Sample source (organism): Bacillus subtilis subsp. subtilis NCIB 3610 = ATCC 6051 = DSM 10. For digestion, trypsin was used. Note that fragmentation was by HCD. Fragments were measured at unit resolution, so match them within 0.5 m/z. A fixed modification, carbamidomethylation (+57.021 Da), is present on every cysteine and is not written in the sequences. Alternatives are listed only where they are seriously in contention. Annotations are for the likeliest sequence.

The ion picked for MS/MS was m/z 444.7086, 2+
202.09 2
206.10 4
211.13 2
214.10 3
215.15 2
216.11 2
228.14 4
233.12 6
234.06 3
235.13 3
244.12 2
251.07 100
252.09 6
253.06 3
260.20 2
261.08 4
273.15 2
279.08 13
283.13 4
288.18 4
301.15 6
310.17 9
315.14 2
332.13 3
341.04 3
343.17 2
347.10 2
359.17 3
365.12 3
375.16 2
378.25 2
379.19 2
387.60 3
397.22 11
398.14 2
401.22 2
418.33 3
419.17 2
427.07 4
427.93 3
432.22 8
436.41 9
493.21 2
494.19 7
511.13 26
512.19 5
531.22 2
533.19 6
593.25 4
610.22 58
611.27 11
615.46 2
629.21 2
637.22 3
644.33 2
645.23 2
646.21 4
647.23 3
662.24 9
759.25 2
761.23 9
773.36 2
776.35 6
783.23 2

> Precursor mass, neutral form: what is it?
The calculation (m/z − 1.00728) × 2 returns 887.403 Da.

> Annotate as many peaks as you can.
a(2) (251.07), b(2)-H2O (261.08), b(2) (279.08), y(2) (310.17), y(3) (397.22), y(3) isotope (398.14), y(4)-H2O (493.21), y(4)-NH3 (494.19), y(4) (511.13), y(4) isotope (512.19), y(5)-NH3 (593.25), y(5) (610.22), y(5) isotope (611.27)

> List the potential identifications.
DYVNSYK, 99%